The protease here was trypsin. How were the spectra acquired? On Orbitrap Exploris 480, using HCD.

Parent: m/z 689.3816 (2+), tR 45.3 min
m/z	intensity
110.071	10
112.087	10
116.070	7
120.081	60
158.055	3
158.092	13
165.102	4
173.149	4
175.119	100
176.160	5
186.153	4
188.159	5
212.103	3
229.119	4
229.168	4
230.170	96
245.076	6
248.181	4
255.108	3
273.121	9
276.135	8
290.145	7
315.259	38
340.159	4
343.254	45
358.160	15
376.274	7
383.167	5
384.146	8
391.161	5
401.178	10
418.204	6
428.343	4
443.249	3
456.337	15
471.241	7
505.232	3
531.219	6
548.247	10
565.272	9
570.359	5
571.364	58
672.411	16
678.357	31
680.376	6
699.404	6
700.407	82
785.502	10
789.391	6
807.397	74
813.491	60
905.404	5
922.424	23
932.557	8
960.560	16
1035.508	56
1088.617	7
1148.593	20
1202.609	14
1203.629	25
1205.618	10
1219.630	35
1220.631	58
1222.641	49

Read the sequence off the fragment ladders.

Precursor m/z 689.3816, charge 2+, neutral mass 1376.749 Da.

From a start of water plus a proton (19.018), the y ions read from the C-terminal end:
y1 175.119: +156.101 = R
y2 290.145: +115.026 = D
y3 418.204: +128.059 = Q
y4 565.272: +147.068 = F
y5 678.357: +113.085 = L/I
y6 807.397: +129.040 = E
y7 922.424: +115.027 = D
y8 1035.508: +113.084 = L/I
The gap from the last y ion to the whole peptide (MH+) is 342.25, which corresponds to L/I with the terminal +229.16

With a proton (1.007) as the starting point, the b ladder from the N-terminus reads:
b1 343.254: +342.247 = L/I with the terminal +229.16
b2 456.337: +113.083 = L/I
b3 571.364: +115.027 = D
b4 700.407: +129.043 = E
b5 813.491: +113.084 = L/I
b6 960.560: +147.069 = F
b7 1088.617: +128.057 = Q
Beyond the last b ion, up to the whole peptide (MH+, less water): 271.13 = a mass that would fit D + R

[+229.1629]-IIDELFQDR, calculated mass 1376.750 Da, is the peptide that was matched. These steps cannot tell L from I.

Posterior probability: 99%
Matched peaks: 175.119 y1, 290.145 y2, 418.204 y3, 565.272 y4, 678.357 y5, 807.397 y6, 922.424 y7, 1035.508 y8, 343.254 b1, 456.337 b2, 571.364 b3, 700.407 b4, 813.491 b5, 960.560 b6, 1088.617 b7, 158.092 y1-NH3, 273.121 y2-NH3, 401.178 y3-NH3, 548.247 y4-NH3, 789.391 y6-H2O, 905.404 y7-NH3, 315.259 a1, 428.343 a2, 672.411 a4, 680.376 parent-H2O++, 229.119 internal-ID, 245.076 internal-DE, 276.135 internal-FQ, 358.160 internal-IDE, 391.161 internal-FQD, 471.241 internal-IDEL, 505.232 internal-DELF, 112.087 imm R-NH3, 120.081 imm F, 230.170 intact tag